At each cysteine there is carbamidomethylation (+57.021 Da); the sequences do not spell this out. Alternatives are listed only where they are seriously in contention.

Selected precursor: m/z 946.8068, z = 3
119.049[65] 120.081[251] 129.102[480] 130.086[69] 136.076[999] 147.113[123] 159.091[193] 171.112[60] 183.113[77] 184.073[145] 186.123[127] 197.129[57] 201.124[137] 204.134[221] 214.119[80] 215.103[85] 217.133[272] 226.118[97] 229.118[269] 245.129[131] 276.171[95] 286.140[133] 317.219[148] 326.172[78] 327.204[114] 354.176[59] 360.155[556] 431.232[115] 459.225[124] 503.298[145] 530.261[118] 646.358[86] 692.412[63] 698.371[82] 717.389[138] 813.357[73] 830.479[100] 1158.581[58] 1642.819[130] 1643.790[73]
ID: LDYPFDVAFKPQQMDNVLAE[Methyl]WLGK
Confidence: low
Identified fragments: y1 147.113, y2 204.134, y3 317.219, y4 503.298, y5 646.358, y6 717.389, y7 830.479, y14 1642.819, b2 229.118, y1-H2O 129.102, y1-NH3 130.086, y2-H2O 186.123, a2 201.124, int. VA 171.112, int. NV 214.119, int. DV 215.103, int. PF-CO 217.133, int. PQ 226.118, int. PF 245.129, int. FK 276.171, int. DVA 286.140, int. NVL 327.204, int. PQQ 354.176, int. PFD 360.155, int. PFDV 459.225, int. PFDVA 530.261, immonium F 120.081, immonium Y 136.076, immonium W 159.091

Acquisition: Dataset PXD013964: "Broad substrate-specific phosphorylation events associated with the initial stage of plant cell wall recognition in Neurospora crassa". Source organism: Neurospora crassa. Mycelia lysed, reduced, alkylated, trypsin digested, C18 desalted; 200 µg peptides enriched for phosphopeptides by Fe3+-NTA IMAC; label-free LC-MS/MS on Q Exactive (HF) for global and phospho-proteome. Digestion was done with trypsin.